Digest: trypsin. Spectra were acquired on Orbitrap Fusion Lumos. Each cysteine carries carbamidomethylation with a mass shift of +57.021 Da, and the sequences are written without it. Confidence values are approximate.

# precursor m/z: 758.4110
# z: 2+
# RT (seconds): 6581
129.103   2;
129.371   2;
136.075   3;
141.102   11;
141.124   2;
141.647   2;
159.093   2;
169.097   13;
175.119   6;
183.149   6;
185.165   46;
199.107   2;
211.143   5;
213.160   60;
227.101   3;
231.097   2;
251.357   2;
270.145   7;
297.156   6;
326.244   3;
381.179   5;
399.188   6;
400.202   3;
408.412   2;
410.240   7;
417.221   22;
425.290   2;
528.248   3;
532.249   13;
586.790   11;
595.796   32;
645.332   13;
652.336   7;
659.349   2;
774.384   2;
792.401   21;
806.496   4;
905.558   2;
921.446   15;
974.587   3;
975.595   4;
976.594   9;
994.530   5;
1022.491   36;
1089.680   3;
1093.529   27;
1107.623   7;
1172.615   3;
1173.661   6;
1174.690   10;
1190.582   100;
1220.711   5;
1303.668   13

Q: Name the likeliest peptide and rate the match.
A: IVLPATEFLDQNR
Match confidence: 0.99

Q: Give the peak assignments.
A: 141.102 [PA-28 internal], 169.097 [PA internal], 175.119 [y1], 183.149 [LP-28 internal], 185.165 [a2], 211.143 [LP internal], 213.160 [b2], 231.097 [TE internal], 270.145 [PAT internal], 326.244 [b3], 399.188 [PATE internal], 417.221 [y3], 532.249 [y4], 586.790 [y10-18(2+)], 595.796 [y10(2+)], 645.332 [y5], 652.336 [y11(2+)], 774.384 [y6-18], 792.401 [y6], 921.446 [y7], 1022.491 [y8], 1093.529 [y9], 1190.582 [y10], 1303.668 [y11]